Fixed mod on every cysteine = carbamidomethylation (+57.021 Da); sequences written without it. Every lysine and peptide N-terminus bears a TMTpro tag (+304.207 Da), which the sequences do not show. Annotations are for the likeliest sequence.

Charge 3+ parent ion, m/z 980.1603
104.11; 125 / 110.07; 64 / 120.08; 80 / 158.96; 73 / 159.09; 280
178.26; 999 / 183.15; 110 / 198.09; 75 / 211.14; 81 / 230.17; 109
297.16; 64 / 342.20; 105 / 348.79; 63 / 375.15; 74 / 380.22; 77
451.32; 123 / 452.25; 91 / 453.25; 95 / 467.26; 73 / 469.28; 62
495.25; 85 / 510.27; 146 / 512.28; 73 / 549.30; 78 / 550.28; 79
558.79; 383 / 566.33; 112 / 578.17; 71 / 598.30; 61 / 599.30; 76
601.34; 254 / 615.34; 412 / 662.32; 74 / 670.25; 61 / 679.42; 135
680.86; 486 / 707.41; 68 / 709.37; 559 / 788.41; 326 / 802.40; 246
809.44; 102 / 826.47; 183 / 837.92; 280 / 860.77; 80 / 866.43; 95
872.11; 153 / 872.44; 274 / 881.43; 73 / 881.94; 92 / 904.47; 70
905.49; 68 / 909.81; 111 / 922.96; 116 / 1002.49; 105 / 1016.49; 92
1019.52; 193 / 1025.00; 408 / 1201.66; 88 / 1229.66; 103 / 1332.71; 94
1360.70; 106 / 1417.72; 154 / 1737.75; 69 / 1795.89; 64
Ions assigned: 905.49 = b4, 453.25 = b4(2+), 1019.52 = b5 +N, 510.27 = b5(2+), 558.79 = b6(2+) +P, 1229.66 = b7 +L, 615.34 = b7(2+), 1360.70 = b8 +M, 680.86 = b8(2+), 1417.72 = b9 +G, 709.37 = b9(2+), 802.40 = b10(2+) +W, 837.92 = b11(2+) +A, 881.43 = b12(2+) +S, 1025.00 = b15(2+) +TAD, 662.32 = y6-H2O, 826.47 = y8-CH4SO, 1002.49 = b5-NH3, 550.28 = b6-NH3(2+), 922.96 = b13-H2O(2+), 1016.49 = b15-NH3(2+), 1201.66 = a7, 1332.71 = a8, 183.15 = PL-CO internal, 211.14 = PL internal, 375.15 = MGW internal, 159.09 = imm. W
Proposed peptide: ERWENPLMGWASTADPLSNM[Oxidation]VLT
Confidence in the match: medium
Measured neutral mass: 2937.459 Da

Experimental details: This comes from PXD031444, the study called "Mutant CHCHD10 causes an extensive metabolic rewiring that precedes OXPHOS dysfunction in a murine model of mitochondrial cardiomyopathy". Sample species: Mus musculus. Experimental condition: material: heart. The protein sample was treated with trypsin for digestion. Instrument and fragmentation method: Orbitrap Fusion Lumos, HCD.